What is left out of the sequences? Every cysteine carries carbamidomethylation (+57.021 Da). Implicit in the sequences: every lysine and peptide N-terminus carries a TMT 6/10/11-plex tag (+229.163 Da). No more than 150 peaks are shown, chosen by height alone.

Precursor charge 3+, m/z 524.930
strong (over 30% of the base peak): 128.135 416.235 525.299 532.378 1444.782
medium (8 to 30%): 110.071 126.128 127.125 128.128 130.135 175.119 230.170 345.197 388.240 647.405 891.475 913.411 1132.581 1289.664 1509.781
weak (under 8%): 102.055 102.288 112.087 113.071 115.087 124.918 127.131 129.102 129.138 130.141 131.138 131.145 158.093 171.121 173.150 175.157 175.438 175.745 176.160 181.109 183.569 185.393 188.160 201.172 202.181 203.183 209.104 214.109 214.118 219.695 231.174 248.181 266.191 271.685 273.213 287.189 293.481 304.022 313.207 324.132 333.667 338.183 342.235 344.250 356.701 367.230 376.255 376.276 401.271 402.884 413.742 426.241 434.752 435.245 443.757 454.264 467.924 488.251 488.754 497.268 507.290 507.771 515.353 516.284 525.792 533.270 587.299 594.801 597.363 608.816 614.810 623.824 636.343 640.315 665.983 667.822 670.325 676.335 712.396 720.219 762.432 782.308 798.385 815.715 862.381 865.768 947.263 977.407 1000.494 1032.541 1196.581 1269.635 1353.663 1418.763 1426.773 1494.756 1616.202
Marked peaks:
  102.055 immonium E
  112.087 immonium R-NH3
  126.128 reporter ion
  127.125 reporter ion
  127.131 reporter ion
  128.128 reporter ion
  128.135 reporter ion
  129.138 reporter ion
  130.135 reporter ion
  130.141 reporter ion
  131.138 reporter ion
  131.145 reporter ion
  158.093 y1-NH3+
  175.119 y1+
  230.170 whole tag
  231.174 whole tag isotope
  488.251 y6-NH3++
  515.353 y2-NH3+
  532.378 y2+
  647.405 y3+
  762.432 y4+
  862.381 b6-CH4SO+
  891.475 y5+
  977.407 b7-CH4SO+
  1132.581 y8-CH4SO+
  1196.581 y8+
Best candidate: M[+15.9949]GM[+15.9949]TEDDKR 0.99
PTMs: oxidation on M1 and oxidation on M3 | Elemental formula: C57[13C]8H111N15[15N]2O23S2 | Share of listed intensity explained: 37% | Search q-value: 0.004 | Protein match: Guanine nucleotide exchange factor VAV2 (VAV2, P52735) | Organism: Homo sapiens | Precursor neutral mass: 1571.768 Da | Stretches of unproven order: G2-T4

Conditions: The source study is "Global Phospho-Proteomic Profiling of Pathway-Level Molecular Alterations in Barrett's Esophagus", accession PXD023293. Taxonomy: Homo sapiens. Digestion: trypsin. MS/MS acquired on Q Exactive HF-X. Note that fragments of known charge are reported as if singly charged.